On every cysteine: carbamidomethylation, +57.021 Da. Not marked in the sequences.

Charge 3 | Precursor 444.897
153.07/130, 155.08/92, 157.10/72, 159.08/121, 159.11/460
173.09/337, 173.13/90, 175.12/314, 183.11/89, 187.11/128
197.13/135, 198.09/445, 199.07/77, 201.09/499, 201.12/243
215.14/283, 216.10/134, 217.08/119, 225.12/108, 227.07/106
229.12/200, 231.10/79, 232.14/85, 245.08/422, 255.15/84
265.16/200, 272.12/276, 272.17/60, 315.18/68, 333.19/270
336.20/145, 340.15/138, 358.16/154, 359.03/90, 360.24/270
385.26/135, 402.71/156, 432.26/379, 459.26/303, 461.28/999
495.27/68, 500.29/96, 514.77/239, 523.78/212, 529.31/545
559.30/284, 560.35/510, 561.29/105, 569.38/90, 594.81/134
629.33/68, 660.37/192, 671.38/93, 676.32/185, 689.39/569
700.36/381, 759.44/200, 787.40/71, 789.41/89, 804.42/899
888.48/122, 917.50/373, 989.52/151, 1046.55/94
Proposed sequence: GSAAELDEVTGRK (almost certain)
Modifications: none
Source protein: Lysozyme inhibitor LprI-like N-terminal domain-containing protein (SPO3347, Q5LN65)
Location: 58-70
Organism: Ruegeria pomeroyi
Precursor neutral mass: 1331.669 Da
Order not fixed by the main ion series: G1-S2, G11-K13
Fragment ions:
159.08: internal SA
173.09: internal AE-CO
173.13: internal VT-CO
183.11: internal VT-H2O
198.09: b3-H2O
201.09: internal AE
201.12: internal VT
216.10: b3
217.08: internal DE-CO
227.07: internal DE-H2O
229.12: internal LD
245.08: internal DE
272.12: internal AAE
272.17: y5-NH3++
315.18: internal TGR
336.20: y6-H2O++
340.15: internal ELD-H2O
358.16: internal ELD
360.24: y3
402.71: y7++
459.26: y8++
461.28: y4
514.77: y9-H2O++
523.78: y9++
559.30: y10++
560.35: y5
594.81: y11++
629.33: y12-H2O++
671.38: y6-H2O
689.39: y6
787.40: y7-NH3
804.42: y7
917.50: y8
1046.55: y9
Further peaks fit a co-eluting peptide: VGGMTEVEVKER/3 at m/z 445.23, with b2 157.10, y1 175.12, y3 432.26, y5 660.37, y6 759.44, y7 888.48, y8 989.52

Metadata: The study's record names Alteromonas macleodii and Ruegeria pomeroyi DSS-3. Enzyme: trypsin. Note that the instrument was Orbitrap Fusion.